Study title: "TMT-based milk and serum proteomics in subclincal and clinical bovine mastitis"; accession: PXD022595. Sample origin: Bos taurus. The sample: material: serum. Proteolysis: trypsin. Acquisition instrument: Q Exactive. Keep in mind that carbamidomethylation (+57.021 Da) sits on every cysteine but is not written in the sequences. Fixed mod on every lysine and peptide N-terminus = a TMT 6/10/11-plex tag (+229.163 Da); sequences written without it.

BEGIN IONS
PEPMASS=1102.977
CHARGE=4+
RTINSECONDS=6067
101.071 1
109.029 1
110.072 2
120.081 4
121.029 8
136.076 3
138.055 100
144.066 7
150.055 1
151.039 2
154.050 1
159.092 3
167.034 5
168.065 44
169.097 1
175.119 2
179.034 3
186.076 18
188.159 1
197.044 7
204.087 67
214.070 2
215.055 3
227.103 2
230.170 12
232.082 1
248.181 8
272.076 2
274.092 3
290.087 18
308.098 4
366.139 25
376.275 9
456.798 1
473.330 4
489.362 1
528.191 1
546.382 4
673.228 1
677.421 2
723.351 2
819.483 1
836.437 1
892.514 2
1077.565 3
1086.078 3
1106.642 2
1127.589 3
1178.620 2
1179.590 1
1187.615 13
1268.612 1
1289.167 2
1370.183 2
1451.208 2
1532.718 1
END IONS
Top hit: SNYELN[+2236.7623]DTLSQMGIK at M+1
Estimated confidence: 0.90
Runners-up: none
Modifications: an N-glycan of composition HexNAc4Hex5NeuGc2 on N6
Elemental formula: C172[13C]8H293N27[15N]2O94S
Theoretical neutral mass: 4406.8968 Da
Share of listed intensity explained: 81%
Bond coverage: 8 of 14
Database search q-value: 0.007
Ions assigned:
101.071: immonium Q
136.076: immonium Y
138.055: HexNAc fragment
144.066: HexNAc fragment
168.065: HexNAc-2H2O
186.076: HexNAc-H2O
204.087: HexNAc
230.170: intact tag
290.087: NeuGc-H2O
308.098: NeuGc
366.139: HexHexNAc
376.275: y1
489.362: y2
528.191: Hex2HexNAc
546.382: y3
677.421: y4
723.351: b4
836.437: b5
892.514: y6
1086.078: Y0^2
1106.642: y8
1187.615: Y1^2
1289.167: Y2^2
1370.183: Y3^2
1451.208: Y4^2